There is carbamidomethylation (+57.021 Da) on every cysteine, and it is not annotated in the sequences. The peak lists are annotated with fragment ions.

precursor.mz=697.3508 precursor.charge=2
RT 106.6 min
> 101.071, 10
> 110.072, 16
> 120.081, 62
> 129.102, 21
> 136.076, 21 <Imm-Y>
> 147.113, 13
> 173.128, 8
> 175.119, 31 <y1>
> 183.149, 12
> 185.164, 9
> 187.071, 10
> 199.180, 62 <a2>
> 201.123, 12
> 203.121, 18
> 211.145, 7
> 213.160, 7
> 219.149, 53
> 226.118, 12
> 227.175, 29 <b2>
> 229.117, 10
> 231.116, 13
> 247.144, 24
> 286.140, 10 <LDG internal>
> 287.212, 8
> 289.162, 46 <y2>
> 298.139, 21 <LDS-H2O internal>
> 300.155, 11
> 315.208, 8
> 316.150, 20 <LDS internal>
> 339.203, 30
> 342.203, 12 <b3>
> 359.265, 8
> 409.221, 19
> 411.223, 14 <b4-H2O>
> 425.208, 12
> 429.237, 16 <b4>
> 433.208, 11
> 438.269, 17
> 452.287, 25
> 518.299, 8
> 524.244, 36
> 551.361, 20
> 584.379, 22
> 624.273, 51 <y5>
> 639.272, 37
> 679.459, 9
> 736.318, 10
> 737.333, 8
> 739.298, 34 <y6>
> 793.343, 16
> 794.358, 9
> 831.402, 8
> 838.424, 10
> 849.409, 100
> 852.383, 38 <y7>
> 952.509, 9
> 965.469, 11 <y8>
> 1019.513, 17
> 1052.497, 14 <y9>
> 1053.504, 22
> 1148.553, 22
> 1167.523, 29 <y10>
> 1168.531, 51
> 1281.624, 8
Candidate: ILDSLLDGYDNR - 99%
Elemental formula: C60H96N16O22
Cleavages seen: 8 of 11
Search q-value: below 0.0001
Protein: Gamma-aminobutyric acid receptor subunit alpha-4 (Gabra4, Q9D6F4)
Position in protein: 51-62
Organism: Mus musculus
Observed mass: 1392.687 Da
Order taken from the database: G8-D10

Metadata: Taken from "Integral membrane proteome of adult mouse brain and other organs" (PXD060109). The sample analysed here came from Mus musculus. Conditions of this sample: genotype: wild type; material: forebrain; extract: integral membrane fraction (carbonate-extracted); time: adult. Proteins were digested with trypsin.